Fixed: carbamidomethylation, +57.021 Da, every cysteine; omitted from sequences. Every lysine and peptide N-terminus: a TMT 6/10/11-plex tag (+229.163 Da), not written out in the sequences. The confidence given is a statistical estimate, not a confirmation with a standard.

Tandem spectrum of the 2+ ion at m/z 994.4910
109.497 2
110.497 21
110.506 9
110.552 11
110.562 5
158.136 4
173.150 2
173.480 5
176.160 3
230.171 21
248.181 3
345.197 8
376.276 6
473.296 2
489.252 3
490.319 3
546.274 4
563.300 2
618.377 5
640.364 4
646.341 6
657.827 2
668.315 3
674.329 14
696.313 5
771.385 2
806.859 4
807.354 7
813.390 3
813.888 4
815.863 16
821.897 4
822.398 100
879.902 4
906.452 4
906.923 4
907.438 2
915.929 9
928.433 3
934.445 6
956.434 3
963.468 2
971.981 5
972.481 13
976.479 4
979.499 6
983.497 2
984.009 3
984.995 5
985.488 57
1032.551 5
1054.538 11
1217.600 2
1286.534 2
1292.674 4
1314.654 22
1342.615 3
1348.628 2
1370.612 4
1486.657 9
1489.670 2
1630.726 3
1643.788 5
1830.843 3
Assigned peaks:
y1 376.276
y2 490.319
y3 618.377
y7 1054.538
y8 1217.600
y9 1314.654
y9^2 657.827
y13 1643.788
y13^2 822.398
b1 345.197
b3 489.252
b4 546.274
b5 674.329
b6 771.385
b7 934.445
b11 1370.612
y2-17 473.296
y13-18^2 813.390
y13-17^2 813.888
a5 646.341
a7 906.452
a11 1342.615
p-18^2 985.488
tag ion 230.171
Proposed peptides:
1) DGSGQPYPTSEQNK and a sodium ion in place of a proton (+21.982 Da), position not fixed by the fragments, 90%
Measured neutral mass: 1986.967 Da

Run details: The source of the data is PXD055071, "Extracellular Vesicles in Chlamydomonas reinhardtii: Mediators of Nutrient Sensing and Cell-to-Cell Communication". Derived from Chlamydomonas reinhardtii. Conditions of this sample: material: extracellular vesicles from culture medium. Peptides were generated by digestion with trypsin. The spectra come from Orbitrap Fusion, and fragmentation was by HCD.